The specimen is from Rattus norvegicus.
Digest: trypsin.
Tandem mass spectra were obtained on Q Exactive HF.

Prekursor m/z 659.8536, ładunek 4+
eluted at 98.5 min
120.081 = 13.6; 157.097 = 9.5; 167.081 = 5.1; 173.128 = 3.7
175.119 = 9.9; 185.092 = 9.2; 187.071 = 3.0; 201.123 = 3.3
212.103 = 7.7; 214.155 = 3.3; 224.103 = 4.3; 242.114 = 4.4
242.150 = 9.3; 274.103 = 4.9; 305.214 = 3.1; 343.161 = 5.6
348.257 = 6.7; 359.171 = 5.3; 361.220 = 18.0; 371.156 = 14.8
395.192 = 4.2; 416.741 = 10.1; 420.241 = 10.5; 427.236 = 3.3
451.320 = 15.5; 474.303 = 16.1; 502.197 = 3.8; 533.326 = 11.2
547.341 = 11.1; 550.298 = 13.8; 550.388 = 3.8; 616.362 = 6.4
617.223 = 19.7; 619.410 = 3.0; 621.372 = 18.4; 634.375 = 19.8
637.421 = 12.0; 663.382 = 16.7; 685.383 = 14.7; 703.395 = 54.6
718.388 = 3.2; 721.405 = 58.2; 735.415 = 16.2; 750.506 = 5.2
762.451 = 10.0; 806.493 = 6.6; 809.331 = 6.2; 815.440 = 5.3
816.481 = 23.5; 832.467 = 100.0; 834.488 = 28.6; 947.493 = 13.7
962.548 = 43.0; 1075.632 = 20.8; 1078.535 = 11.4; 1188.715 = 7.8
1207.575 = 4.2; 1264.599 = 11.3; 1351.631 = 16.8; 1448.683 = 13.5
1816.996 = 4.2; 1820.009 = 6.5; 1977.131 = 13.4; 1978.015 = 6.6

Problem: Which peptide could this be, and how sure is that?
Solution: {"[TMTpro]-DLTSIQLLPSGEMDPNFISVR": "99%"}

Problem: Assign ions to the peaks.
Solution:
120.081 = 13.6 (F immonium); 157.097 = 9.5 (int. PS-CO); 167.081 = 5.1 (int. PS-H2O); 173.128 = 3.7 (int. SI-CO)
175.119 = 9.9 (y1+); 185.092 = 9.2 (int. PS); 187.071 = 3.0 (int. GE); 201.123 = 3.3 (int. SI)
212.103 = 7.7 (int. PN); 214.155 = 3.3 (int. IQ-CO); 224.103 = 4.3 (int. PSG-H2O); 242.114 = 4.4 (int. PSG)
242.150 = 9.3 (int. IQ); 274.103 = 4.9 (int. SGE); 305.214 = 3.1 (intact tag); 343.161 = 5.6 (n/a)
348.257 = 6.7 (n/a); 359.171 = 5.3 (int. PNF); 361.220 = 18.0 (y3+); 371.156 = 14.8 (int. PSGE)
395.192 = 4.2 (n/a); 416.741 = 10.1 (y7++); 420.241 = 10.5 (b1+); 427.236 = 3.3 (n/a)
451.320 = 15.5 (n/a); 474.303 = 16.1 (y4+); 502.197 = 3.8 (int. PSGEM); 533.326 = 11.2 (b2+)
547.341 = 11.1 (n/a); 550.298 = 13.8 (n/a); 550.388 = 3.8 (n/a); 616.362 = 6.4 (b3-H2O+)
617.223 = 19.7 (int. PSGEMD); 619.410 = 3.0 (n/a); 621.372 = 18.4 (y5+); 634.375 = 19.8 (b3+)
637.421 = 12.0 (n/a); 663.382 = 16.7 (n/a); 685.383 = 14.7 (n/a); 703.395 = 54.6 (b4-H2O+)
718.388 = 3.2 (y6-NH3+); 721.405 = 58.2 (b4+); 735.415 = 16.2 (y6+); 750.506 = 5.2 (n/a)
762.451 = 10.0 (n/a); 806.493 = 6.6 (a5+); 809.331 = 6.2 (n/a); 815.440 = 5.3 (y7-NH3+)
816.481 = 23.5 (b5-H2O+); 832.467 = 100.0 (y7+); 834.488 = 28.6 (b5+); 947.493 = 13.7 (y8+)
962.548 = 43.0 (b6+); 1075.632 = 20.8 (b7+); 1078.535 = 11.4 (y9+); 1188.715 = 7.8 (b8+)
1207.575 = 4.2 (y10+); 1264.599 = 11.3 (y11+); 1351.631 = 16.8 (y12+); 1448.683 = 13.5 (y13+)
1816.996 = 4.2 (n/a); 1820.009 = 6.5 (n/a); 1977.131 = 13.4 (n/a); 1978.015 = 6.6 (n/a)

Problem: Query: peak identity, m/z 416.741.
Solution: m/z 416.741 is y7++: the last 7 residues (PNFISVR), charge 2+.